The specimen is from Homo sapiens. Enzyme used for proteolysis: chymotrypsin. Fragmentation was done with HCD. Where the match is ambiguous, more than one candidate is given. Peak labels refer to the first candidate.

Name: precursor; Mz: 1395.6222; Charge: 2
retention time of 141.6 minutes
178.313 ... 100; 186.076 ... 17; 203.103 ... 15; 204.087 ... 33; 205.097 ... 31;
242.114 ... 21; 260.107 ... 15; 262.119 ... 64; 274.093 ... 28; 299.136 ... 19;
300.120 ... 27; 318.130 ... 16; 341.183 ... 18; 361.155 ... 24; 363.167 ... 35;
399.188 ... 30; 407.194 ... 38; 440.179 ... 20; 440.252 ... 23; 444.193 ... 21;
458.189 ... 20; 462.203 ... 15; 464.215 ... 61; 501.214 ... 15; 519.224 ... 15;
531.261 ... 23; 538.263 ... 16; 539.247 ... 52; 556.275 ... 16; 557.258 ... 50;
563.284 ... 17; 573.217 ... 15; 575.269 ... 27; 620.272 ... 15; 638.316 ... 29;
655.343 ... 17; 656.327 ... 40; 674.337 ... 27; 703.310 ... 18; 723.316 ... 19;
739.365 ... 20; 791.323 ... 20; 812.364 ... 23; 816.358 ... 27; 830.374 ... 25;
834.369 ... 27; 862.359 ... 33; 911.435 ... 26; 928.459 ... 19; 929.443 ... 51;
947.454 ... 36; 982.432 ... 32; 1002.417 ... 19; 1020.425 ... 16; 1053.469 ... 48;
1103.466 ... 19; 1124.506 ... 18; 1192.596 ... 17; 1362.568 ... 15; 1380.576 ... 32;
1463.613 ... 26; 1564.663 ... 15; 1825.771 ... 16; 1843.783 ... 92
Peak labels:
mz,ion
205.097,y1+ +W
262.119,y2+ +G
363.167,y3+ +T
464.215,y4+ +T
563.284,y5+ +V
723.316,y6+ +C[Carbamidomethyl]
982.432,y9+ +GTT
1053.469,y10+ +A
1124.506,y11+ +A
1843.783,y18+
318.130,b3+ +SQ[Deamidated]T
575.269,b6+ +VSA
674.337,b7+ +V
834.369,b8+ +C[Carbamidomethyl]
947.454,b9+ +L
1825.771,y18-H2O+
300.120,b3-H2O+
399.188,b4-H2O+
557.258,b6-H2O+
656.327,b7-H2O+
816.358,b8-H2O+
929.443,b9-H2O+
203.103,int(TT)
260.107,int(VC[Carbamidomethyl])
361.155,int(TC[Carbamidomethyl]V)
458.189,int(PSASD)
462.203,int(TTC[Carbamidomethyl]V)
573.217,int(PSASDD)
Best match: SQ[Deamidated]TVSAVC[Carbamidomethyl]LPSASDDFAAGTTC[Carbamidomethyl]VTTGW (95%)
Chemical formula: C117H180N30O45S2 | Monoisotopic mass: 2789.2160 Da | Precursor error: +5.0 ppm | Share of listed intensity explained: 50% | Bonds covered: 14 of 26 | Protein match: Chymotrypsinogen A (P00766) | Residues: 115-141 | Protein's organism: Bos taurus | Measured neutral mass: 2789.230 Da | Order not shown by the fragments: S1-T3, V4-A6, P10-F16, G19-T21